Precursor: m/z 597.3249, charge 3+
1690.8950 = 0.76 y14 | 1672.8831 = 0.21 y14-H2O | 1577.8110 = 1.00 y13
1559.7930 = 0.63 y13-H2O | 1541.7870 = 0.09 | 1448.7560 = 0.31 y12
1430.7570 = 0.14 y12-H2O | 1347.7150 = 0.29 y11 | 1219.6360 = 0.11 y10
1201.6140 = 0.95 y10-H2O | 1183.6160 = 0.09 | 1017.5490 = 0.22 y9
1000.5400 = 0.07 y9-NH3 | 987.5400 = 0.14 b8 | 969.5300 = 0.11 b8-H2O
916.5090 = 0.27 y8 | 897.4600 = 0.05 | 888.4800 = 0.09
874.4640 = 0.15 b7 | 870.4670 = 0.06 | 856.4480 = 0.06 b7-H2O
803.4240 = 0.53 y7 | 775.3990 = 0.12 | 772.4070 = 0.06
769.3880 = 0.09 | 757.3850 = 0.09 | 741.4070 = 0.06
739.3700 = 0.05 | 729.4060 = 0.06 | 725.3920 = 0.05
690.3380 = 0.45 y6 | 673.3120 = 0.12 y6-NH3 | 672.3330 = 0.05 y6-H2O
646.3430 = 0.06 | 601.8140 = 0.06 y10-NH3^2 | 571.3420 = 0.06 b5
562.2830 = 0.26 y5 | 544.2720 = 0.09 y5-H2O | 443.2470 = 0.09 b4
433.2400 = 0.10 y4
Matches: {"VLETKW[+15.9949]TLLQEQGTK": "strong"}
Mods: oxidation on W6 | Molecular formula: C80H132N20O26 | Calculated mass: 1788.9622 Da | Mass error: -5.2 ppm | Explained intensity: 87% | Backbone bonds with an ion: 11 of 14 | From protein: Keratin, type II cytoskeletal 6A (KRT6A, P02538) | Taxon: Homo sapiens | Precursor neutral mass: 1788.953 Da | Residues whose order the peaks leave open: Q12-K15

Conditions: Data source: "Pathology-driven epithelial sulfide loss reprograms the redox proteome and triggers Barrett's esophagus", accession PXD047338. This one is from Homo sapiens. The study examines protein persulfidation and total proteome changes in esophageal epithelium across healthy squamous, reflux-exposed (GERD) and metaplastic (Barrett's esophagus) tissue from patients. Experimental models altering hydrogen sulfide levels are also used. Conditions of this sample: material: esophageal biopsy. Protein digestion was performed with trypsin. Spectra from timsTOF Pro 2.